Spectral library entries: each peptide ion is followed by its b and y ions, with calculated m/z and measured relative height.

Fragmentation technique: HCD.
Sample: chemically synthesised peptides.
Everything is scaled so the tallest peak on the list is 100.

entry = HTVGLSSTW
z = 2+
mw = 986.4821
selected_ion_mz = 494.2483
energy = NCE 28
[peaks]
205.097 | 100 <y1+>
239.114 | 9 <b2+>
306.145 | 29 <y2+>
508.288 | 15 <b5+>
595.320 | 20 <b6+>
682.352 | 8 <b7+>
783.400 | 39 <b8+>

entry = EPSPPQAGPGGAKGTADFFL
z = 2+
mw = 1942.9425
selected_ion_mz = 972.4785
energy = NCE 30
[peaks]
132.102 | 2 <y1+>
227.103 | 12 <b2+>
279.170 | 35 <y2+>
314.135 | 6 <b3+>
411.187 | 13 <b4+>
426.239 | 3 <y3+>
612.303 | 2 <y5+>
636.299 | 10 <b6+>
654.833 | 7 <y14++>
702.349 | 3 <b16++>
707.336 | 9 <b7+>
718.862 | 2 <y15++>
759.863 | 4 <b17++>
767.388 | 18 <y16++>
770.372 | 2 <y7+>
815.915 | 100 <y17++>
833.397 | 1 <b18++>
859.431 | 4 <y18++>
898.467 | 13 <y8+>
907.957 | 2 <y19++>
969.504 | 3 <y9+>
975.453 | 3 <b11+>
1026.526 | 6 <y10+>
1046.490 | 4 <b12+>
1083.547 | 5 <y11+>
1174.585 | 2 <b13+>
1180.600 | 29 <y12+>
1237.621 | 47 <y13+>
1308.658 | 24 <y14+>
1403.691 | 3 <b16+>
1436.717 | 4 <y15+>
1518.718 | 2 <b17+>
1533.770 | 22 <y16+>
1630.822 | 8 <y17+>
1717.854 | 5 <y18+>

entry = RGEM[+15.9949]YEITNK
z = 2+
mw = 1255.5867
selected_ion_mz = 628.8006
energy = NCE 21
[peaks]
147.113 | 60 <y1+>
261.156 | 100 <y2+>
343.172 | 12 <b3+>
362.203 | 87 <y3+>
391.661 | 8 <b6++>
448.203 | 11 <b7++>
475.287 | 69 <y4+>
498.726 | 21 <b8++>
555.748 | 10 <b9++>
604.330 | 6 <y5+>
653.271 | 13 <b5+>
782.314 | 83 <b6+>
895.398 | 99 <b7+>
914.429 | 11 <y7+>
996.445 | 73 <b8+>
1110.488 | 58 <b9+>

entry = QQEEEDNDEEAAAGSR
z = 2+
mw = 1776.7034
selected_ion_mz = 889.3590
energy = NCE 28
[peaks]
257.124 | 40 <b2+>
319.172 | 100 <y3+>
390.210 | 82 <y4+>
461.247 | 59 <y5+>
532.284 | 54 <y6+>
661.326 | 45 <y7+>
1019.439 | 38 <y10+>
1134.466 | 72 <y11+>
1263.508 | 72 <y12+>
1392.551 | 55 <y13+>
1521.594 | 79 <y14+>

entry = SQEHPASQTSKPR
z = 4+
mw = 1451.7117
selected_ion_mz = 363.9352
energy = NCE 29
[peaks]
175.119 | 14 <y1+>
216.098 | 16 <b2+>
244.153 | 5 <y4++>
272.172 | 51 <y2+>
294.677 | 8 <y5++>
324.514 | 45 <y9+++>
358.706 | 2 <y6++>
370.200 | 12 <y10+++>
400.267 | 17 <y3+>
402.222 | 19 <y7++>
413.214 | 4 <y11+++>
437.741 | 27 <y8++>
482.199 | 2 <b4+>
486.267 | 100 <y9++>
487.299 | 46 <y4+>
554.797 | 2 <y10++>
588.346 | 43 <y5+>
650.289 | 7 <b6+>
716.405 | 8 <y6+>
803.437 | 25 <y7+>
874.474 | 15 <y8+>

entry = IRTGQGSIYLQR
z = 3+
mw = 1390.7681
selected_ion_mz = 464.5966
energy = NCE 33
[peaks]
175.119 | 12 <y1+>
208.634 | 2 <y3++>
270.192 | 3 <b2+>
278.664 | 1 <b5++>
290.166 | 5 <y4++>
303.178 | 20 <y2+>
307.174 | 1 <b6++>
346.708 | 1 <y5++>
350.690 | 4 <b7++>
371.240 | 1 <b3+>
416.262 | 43 <y3+>
428.262 | 4 <b4+>
556.320 | 9 <b5+>
579.325 | 100 <y4+>
613.342 | 15 <b6+>
639.849 | 2 <y11++>
692.409 | 20 <y5+>
700.374 | 33 <b7+>
779.441 | 4 <y6+>
813.458 | 13 <b8+>
836.462 | 5 <y7+>
976.521 | 2 <b9+>